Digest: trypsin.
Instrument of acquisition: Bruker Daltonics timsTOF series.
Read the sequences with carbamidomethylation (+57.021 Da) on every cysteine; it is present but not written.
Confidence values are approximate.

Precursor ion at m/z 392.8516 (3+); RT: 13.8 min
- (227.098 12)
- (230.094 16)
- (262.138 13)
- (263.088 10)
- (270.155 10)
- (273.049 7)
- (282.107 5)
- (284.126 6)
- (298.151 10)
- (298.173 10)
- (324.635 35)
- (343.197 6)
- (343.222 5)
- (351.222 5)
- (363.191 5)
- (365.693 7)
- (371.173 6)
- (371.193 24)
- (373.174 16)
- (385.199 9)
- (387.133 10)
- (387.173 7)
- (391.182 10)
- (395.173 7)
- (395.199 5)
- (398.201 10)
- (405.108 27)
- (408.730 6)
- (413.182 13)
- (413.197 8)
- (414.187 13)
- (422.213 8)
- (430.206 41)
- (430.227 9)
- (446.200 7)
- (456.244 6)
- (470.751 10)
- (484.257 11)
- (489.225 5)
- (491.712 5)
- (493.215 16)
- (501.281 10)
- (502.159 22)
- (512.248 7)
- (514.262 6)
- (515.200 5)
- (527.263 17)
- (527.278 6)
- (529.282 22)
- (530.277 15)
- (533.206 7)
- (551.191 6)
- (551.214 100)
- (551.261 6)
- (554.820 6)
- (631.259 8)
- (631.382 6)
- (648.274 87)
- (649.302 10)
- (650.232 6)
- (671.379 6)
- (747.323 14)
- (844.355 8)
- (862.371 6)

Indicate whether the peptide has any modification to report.
Modifications to report: none.

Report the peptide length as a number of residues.
Its length is 9 residues.

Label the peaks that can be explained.
262.138 y2; 298.151 b2-17; 324.635 y5(2+); 343.197 internal KDV; 373.174 y3-18; 387.133 internal PCE; 387.173 precursor-17(3+); 391.182 y3; 405.108 internal CED; 413.182 b3-17; 430.206 b3; 501.281 a4; 502.159 internal PCED; 512.248 b4-17; 529.282 b4; 533.206 y4-18; 551.214 y4; 648.274 y5; 747.323 y6; 844.355 y7-18; 862.371 y7

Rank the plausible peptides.
WKDVPCEDK
Match confidence: 0.99

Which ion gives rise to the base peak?
m/z 551.214: y4, the last 4 residues (CEDK), charge 1+.